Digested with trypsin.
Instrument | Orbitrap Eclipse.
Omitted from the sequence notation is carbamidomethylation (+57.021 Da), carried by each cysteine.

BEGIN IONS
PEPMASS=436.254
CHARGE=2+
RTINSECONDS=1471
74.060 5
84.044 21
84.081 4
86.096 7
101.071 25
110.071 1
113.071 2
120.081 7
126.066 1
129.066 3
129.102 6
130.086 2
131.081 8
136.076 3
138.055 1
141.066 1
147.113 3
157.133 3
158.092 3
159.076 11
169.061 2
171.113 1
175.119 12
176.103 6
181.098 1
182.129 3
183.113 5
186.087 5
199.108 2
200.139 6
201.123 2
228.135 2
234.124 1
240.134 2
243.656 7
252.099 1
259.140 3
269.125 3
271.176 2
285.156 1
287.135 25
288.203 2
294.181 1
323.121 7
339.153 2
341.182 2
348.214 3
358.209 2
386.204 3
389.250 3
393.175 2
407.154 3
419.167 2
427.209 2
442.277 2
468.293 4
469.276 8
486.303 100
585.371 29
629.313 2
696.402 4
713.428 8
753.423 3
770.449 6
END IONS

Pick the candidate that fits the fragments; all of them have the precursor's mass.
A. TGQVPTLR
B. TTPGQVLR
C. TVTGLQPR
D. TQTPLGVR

Candidate A. Matched b and y ions by option: 11 for A, 3 for B, 3 for C and 3 for D.

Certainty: 99%
Fragment assignments: [(74.060, "a1"), (84.044, "imm Q-NH3"), (86.096, "imm L/I"), (101.071, "imm Q"), (131.081, "a2"), (141.066, "b2-H2O"), (158.092, "y1-NH3"), (159.076, "b2"), (171.113, "int. PT-CO"), (175.119, "y1"), (181.098, "int. PT-H2O"), (186.087, "int. GQ"), (199.108, "int. PT"), (200.139, "int. QV-CO"), (228.135, "int. QV"), (243.656, "y4^2"), (259.140, "a3"), (269.125, "b3-H2O"), (271.176, "y2-NH3"), (285.156, "int. GQV"), (287.135, "b3"), (288.203, "y2"), (348.214, "y6-H2O^2"), (358.209, "a4"), (386.204, "b4"), (389.250, "y3"), (468.293, "y4-H2O"), (469.276, "y4-NH3"), (486.303, "y4"), (585.371, "y5"), (696.402, "y6-NH3"), (713.428, "y6"), (753.423, "y7-NH3"), (770.449, "y7")]